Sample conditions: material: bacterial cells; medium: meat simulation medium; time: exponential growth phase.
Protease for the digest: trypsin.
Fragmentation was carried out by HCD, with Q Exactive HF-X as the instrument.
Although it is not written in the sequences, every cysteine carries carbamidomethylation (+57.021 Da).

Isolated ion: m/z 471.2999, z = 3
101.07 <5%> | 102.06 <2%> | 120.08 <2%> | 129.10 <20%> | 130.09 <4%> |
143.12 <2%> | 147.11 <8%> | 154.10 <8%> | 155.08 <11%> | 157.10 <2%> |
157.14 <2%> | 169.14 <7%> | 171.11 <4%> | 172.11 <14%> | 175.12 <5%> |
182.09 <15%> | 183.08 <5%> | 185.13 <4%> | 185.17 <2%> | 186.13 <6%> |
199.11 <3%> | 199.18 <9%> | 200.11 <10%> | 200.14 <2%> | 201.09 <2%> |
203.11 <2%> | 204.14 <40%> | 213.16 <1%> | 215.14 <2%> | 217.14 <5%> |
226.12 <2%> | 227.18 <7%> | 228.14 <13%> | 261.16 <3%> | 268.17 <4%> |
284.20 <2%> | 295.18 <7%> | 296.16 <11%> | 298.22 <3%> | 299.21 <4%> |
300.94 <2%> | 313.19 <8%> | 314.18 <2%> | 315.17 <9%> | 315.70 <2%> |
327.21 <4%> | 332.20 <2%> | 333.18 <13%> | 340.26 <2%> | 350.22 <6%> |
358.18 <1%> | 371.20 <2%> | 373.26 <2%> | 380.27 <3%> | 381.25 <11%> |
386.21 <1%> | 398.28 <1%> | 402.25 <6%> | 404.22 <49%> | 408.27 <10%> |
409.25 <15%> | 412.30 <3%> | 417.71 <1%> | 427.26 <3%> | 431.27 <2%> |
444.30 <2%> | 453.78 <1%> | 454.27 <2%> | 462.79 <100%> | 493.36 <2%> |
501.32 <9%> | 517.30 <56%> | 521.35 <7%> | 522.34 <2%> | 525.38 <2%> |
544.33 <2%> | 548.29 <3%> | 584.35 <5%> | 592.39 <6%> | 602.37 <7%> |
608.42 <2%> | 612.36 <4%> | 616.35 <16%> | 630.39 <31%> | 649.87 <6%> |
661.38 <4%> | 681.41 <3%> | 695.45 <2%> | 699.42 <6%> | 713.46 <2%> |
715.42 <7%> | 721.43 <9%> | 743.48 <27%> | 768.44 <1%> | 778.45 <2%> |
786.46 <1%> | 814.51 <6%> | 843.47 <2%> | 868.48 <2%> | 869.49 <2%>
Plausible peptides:
  KIAVITSPTGAVVR 0.90
Chemical formula: C63H114N18O18
Error: +15.6 ppm
Intensity explained: 8%
Bonds covered: 9 of 13
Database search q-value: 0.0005
Protein match: Exodeoxyribonuclease 7 large subunit (xseA, A0A2R8A1P5)
Organism: Carnobacterium divergens
Precursor neutral mass: 1410.878 Da
Matched peaks: 175.12: y1 | 350.22: y7 2+ | 373.26: y3 | 412.30: b4 | 444.30: y4 | 501.32: y5 | 525.38: b5 | 584.35: y6-H2O | 602.37: y6 | 608.42: b6-H2O | 681.41: y7-H2O | 695.45: b7-H2O | 699.42: y7 | 713.46: b7 | 768.44: y8-H2O | 786.46: y8 | 869.49: y9-H2O